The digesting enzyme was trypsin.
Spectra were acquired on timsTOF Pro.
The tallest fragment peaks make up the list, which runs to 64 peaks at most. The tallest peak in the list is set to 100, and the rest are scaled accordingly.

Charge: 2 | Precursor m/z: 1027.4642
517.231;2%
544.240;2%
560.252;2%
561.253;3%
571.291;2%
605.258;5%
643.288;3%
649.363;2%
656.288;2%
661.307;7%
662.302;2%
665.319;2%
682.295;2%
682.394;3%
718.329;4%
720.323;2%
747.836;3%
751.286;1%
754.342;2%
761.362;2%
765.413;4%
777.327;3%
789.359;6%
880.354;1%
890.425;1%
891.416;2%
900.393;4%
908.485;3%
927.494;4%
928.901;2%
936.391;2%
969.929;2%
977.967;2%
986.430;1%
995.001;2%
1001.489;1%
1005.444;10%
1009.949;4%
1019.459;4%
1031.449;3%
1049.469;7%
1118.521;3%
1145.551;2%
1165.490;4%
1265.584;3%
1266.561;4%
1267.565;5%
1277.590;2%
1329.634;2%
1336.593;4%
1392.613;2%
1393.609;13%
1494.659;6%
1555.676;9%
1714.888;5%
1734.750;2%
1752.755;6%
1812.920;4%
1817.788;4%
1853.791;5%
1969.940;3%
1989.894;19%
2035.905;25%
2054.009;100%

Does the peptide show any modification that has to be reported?
Yes, it has oxidation on M9.

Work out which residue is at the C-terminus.
It is arginine (R).

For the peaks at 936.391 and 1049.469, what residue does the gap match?
Peak-to-peak difference 113.078; matches leucine or isoleucine (L/I), residue mass 113.084.

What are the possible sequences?
SLTEETGAM(ox)IDIDDDGTVR (99%)

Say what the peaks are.
560.252 b5, 643.288 b6-18, 661.307 b6, 662.302 y6, 718.329 b7, 747.836 y14^2+, 761.362 a8, 777.327 y7, 789.359 b8, 890.425 y8, 936.391 b9, 1005.444 y9, 1031.449 b10-18, 1049.469 b10, 1118.521 y10, 1265.584 y11, 1277.590 b12, 1336.593 y12, 1392.613 b13, 1393.609 y13, 1494.659 y14, 1734.750 y16-18, 1752.755 y16, 1853.791 y17

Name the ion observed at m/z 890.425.
m/z 890.425 is due to y8, that is, the last 8 residues (IDDDGTVR), charge 1+.

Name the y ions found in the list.
y6, y7, y8, y9, y10, y11, y12, y13, y14, y16 and y17.